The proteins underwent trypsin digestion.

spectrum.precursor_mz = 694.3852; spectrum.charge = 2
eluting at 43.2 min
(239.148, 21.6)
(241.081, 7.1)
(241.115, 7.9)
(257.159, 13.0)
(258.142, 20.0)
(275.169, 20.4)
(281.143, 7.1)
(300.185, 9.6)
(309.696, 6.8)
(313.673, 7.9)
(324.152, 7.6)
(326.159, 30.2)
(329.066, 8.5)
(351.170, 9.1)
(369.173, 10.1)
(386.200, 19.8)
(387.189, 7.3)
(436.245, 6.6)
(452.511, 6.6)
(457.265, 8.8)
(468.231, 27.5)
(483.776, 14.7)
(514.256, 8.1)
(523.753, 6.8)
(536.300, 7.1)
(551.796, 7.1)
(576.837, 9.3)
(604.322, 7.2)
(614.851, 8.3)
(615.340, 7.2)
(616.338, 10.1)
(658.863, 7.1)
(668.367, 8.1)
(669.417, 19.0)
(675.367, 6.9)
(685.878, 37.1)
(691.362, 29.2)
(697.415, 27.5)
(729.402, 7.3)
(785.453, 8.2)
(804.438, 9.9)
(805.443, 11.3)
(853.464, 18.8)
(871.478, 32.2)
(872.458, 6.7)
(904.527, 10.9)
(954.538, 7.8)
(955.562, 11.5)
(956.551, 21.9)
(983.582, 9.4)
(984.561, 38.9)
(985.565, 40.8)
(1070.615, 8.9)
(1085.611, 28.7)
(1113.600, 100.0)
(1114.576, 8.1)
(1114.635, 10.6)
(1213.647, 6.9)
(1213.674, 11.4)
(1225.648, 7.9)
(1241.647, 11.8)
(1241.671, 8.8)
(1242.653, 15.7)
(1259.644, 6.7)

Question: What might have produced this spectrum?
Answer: AAWRVLSSIEQK, very high, 99%

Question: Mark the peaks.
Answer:
* 1113.600 = b10
* 985.565 = b9+i
* 984.561 = b9
* 685.878 = precursor-NH3^2
* 871.478 = b8
* 691.362 = y6
* 1085.611 = a10
* 468.231 = b4-NH3
* 697.415 = b6
* 275.169 = y2
* 258.142 = y2-NH3
* 386.200 = y3-H2O
* 669.417 = a6
* 853.464 = b8-H2O
* 483.776 = b9-H2O^2
* 257.159 = y2-H2O
* 1213.674 = a11
* 804.438 = y7
* 1241.671 = b11
* 387.189 = y3-NH3
* 604.322 = y5
* 658.863 = y11^2
* 436.245 = b8^2

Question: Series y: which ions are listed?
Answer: y2, y5, y6, y7 and y11.

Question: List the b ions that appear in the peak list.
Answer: b6, b8, b9, b10 and b11.